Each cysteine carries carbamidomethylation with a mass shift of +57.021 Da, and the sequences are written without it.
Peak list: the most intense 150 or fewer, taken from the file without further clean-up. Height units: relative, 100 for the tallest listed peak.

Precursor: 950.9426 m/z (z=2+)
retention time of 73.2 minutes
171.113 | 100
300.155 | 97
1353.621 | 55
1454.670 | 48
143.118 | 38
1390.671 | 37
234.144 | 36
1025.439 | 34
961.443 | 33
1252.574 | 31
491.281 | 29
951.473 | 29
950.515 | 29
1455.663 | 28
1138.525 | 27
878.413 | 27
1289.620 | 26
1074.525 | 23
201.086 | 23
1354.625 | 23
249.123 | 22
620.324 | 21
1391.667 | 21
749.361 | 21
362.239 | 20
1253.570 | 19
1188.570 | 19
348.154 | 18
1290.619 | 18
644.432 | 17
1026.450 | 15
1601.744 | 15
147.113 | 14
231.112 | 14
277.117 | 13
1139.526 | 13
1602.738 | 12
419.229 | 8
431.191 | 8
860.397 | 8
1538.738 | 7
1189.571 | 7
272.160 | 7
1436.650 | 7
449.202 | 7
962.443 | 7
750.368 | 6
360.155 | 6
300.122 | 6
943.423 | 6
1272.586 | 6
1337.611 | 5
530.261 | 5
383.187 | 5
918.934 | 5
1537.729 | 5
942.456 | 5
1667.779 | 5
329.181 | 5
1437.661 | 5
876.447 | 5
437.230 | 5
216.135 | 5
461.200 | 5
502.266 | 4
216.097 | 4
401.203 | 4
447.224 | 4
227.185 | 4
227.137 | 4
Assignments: y1 at 147.113 | y2 at 234.144 | y3 at 362.239 | y4 at 491.281 | y5 at 620.324 | y6 at 749.361 | y7 at 878.413 | y8 at 1025.439 | y9 at 1138.525 | y10 at 1252.574 | y11 at 1353.621 | y12 at 1454.670 | y13 at 1601.744 | b2 at 171.113 | b3 at 300.155 | b4 at 447.224 | b8 at 876.447 | y2-H2O at 216.135 | y7-H2O at 860.397 | y8-CH4SO at 961.443 | y9-CH4SO at 1074.525 | y10-CH4SO at 1188.570 | y11-CH4SO at 1289.620 | y12-CH4SO at 1390.671 | y12-H2O at 1436.650 | y13-CH4SO at 1537.729 | b5-H2O at 530.261 | a2 at 143.118 | a3 at 272.160 | a4 at 419.229 | int AE at 201.086 | int TN at 216.097 | int FT-H2O at 231.112 | int FT at 249.123 | int EF at 277.117 | int TNL at 329.181 | int AEF at 348.154 | int AEFT at 449.202 | y6 isotope at 750.368 | y8-CH4SO isotope at 962.443 | y8 isotope at 1026.450 | y9 isotope at 1139.526 | y10-CH4SO isotope at 1189.571 | y10 isotope at 1253.570 | y11-CH4SO isotope at 1290.619 | y11 isotope at 1354.625 | y12-CH4SO isotope at 1391.667 | y12-H2O isotope at 1437.661 | y12 isotope at 1455.663 | y13-CH4SO isotope at 1538.738 | y13 isotope at 1602.738
Best candidate: VAEFTTNLM[Oxidation]EEEEKSK 99%
Mods: oxidation on M9; Molecular formula: C80H129N19O32S; Error: -3.4 ppm; Matched intensity: 87%; Bond coverage: 14 of 15; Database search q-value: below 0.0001; Taxon: Mus musculus

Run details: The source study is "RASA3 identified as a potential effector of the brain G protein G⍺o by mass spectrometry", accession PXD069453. The sample was prepared from Mus musculus. Recorded for this sample: material: whole brain lysate immunoprecipitate; treatment: anti-Gαo IP, GDP; dose: 100 µM nucleotide; extract: gel plug in-gel tryptic digest. Proteins were subjected to digestion with trypsin. For these measurements the instrument was Q Exactive Plus.